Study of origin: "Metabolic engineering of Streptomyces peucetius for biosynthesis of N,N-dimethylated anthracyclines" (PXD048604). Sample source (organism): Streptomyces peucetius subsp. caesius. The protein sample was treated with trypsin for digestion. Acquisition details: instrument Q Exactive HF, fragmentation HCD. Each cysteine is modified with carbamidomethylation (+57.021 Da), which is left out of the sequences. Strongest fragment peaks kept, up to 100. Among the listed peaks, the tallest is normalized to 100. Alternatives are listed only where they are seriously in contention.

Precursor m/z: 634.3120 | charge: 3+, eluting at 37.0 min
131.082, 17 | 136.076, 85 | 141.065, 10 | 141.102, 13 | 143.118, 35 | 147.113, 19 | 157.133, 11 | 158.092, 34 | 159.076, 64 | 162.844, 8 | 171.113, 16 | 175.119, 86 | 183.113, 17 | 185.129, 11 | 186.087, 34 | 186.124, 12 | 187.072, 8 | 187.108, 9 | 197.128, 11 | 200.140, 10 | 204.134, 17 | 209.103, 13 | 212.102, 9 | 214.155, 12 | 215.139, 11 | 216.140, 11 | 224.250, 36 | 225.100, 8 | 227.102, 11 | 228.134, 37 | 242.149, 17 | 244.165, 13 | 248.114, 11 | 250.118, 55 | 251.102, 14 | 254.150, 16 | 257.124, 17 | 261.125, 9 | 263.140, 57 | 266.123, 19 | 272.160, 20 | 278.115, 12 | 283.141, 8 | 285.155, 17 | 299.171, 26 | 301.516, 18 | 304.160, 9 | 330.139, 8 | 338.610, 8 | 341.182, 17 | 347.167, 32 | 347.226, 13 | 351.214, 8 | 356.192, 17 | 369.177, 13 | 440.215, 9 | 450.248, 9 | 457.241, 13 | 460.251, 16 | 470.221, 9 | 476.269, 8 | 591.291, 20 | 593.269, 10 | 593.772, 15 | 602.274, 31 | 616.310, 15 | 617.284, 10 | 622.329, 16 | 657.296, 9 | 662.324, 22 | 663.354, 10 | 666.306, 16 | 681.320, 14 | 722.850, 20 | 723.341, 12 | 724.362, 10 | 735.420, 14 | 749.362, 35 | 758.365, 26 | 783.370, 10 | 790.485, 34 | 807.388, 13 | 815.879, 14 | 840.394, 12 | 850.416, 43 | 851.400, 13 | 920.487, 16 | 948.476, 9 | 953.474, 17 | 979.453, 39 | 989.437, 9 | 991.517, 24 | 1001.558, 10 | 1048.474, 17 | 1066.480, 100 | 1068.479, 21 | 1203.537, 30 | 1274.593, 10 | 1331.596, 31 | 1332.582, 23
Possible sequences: {"TGLNAIGAHSETSAMIGDR": "secure"}
Elemental formula: C77H129N25O29S; Monoisotopic mass: 1899.9109 Da; Error: +1.7 ppm; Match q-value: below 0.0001; From protein: HAD-IIA family hydrolase (OGH68_12920, A0ABY6I5M6); Protein positions: 192-210
Assigned peaks: a2 131.082, b2-H2O 141.065, int(GL-CO) 143.118, int(AI-CO) 157.133, y1-NH3 158.092, b2 159.076, int(GL) 171.113, y1 175.119, int(AI) 185.129, int(NA) 186.087, int(LN-CO) 200.140, int(AH) 209.103, int(HS) 225.100, int(LN) 228.134, int(AIG) 242.149, a3 244.165, b3-H2O 254.150, int(GAH) 266.123, b3 272.160, int(GLN) 285.155, int(LNA) 299.171, y3-NH3 330.139, y3 347.167, int(GLNA) 356.192, b4-NH3 369.177, b5-NH3 440.215, b5 457.241, y4 460.251, y5 591.291, y11-H2O++ 593.269, y11++ 602.274, y13-H2O++ 657.296, y6 662.324, y13++ 666.306, y14++ 722.850, y7 749.362, y15++ 758.365, y8 850.416, y9 979.453, y10-H2O 1048.474, y10 1066.480, y11 1203.537, y12 1274.593, y13 1331.596